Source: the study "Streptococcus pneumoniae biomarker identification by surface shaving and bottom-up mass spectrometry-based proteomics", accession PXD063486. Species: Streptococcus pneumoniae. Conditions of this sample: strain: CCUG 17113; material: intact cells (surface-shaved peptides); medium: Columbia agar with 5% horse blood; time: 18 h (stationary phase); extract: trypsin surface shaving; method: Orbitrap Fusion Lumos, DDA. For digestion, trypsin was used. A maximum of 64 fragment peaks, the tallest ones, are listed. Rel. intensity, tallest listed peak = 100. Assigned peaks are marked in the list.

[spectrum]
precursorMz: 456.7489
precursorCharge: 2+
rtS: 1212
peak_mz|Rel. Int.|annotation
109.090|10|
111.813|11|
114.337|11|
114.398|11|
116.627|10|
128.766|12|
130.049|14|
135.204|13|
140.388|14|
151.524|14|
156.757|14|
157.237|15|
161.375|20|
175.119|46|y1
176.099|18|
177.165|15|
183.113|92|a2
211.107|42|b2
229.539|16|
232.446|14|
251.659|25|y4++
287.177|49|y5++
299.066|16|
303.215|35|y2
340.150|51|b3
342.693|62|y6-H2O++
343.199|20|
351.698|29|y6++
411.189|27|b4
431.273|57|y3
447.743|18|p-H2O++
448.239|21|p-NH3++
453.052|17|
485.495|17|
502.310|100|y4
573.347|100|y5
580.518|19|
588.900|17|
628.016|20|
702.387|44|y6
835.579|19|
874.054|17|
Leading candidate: (-17.03)-QVEAAQKR (confidence 99%)
Calculated mass: 911.4825 Da | Matched intensity: 67% | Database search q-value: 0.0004 | From protein: Protein translocase subunit SecA 1 (secA1, Q97PD6) | Position in protein: 577-584 | Observed mass: 911.483 Da